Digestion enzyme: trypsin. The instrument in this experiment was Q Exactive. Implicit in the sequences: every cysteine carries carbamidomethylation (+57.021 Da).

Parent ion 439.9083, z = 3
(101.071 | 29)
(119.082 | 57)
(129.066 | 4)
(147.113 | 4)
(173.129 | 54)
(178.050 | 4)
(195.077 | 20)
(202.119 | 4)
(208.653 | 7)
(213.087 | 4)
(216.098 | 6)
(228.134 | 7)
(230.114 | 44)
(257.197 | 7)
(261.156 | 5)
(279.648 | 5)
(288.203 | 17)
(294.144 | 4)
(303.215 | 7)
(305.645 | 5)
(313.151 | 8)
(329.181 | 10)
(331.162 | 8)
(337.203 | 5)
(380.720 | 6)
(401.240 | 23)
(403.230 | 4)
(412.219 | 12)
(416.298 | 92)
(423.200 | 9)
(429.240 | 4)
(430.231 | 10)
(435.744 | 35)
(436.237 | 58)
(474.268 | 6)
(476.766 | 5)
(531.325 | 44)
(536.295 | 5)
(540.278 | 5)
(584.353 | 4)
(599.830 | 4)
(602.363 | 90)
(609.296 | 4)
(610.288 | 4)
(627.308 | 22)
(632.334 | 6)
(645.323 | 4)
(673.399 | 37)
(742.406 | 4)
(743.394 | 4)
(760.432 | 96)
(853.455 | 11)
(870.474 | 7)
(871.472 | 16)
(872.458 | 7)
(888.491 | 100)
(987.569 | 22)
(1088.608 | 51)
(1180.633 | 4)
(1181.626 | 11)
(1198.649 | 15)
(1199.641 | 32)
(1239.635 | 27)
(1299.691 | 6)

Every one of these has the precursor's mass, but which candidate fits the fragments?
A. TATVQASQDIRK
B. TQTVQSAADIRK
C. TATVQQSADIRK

Best fit: B

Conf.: very high, 99%
Fragment annotation: {"888.491": "y8", "760.432": "y7", "416.298": "y3", "602.363": "y5", "436.237": "y8-NH3(2+)", "1088.608": "y10", "531.325": "y4", "230.114": "b2", "673.399": "y6", "435.744": "y8-H2O(2+)", "1199.641": "y11-NH3", "101.071": "Imm-Q", "627.308": "b6-H2O", "871.472": "y8-NH3", "1198.649": "y11-H2O", "412.219": "b4-H2O", "329.181": "internal QTV", "430.231": "b4", "331.162": "b3", "313.151": "b3-H2O", "303.215": "y2", "208.653": "y3(2+)", "870.474": "y8-H2O", "228.134": "internal VQ", "380.720": "y7(2+)", "216.098": "internal QS", "337.203": "y6(2+)", "540.278": "b5-H2O", "536.295": "y10-NH3(2+)", "202.119": "a2", "147.113": "y1", "599.830": "y11-H2O(2+)", "213.087": "b2-NH3", "645.323": "b6", "584.353": "y5-H2O"}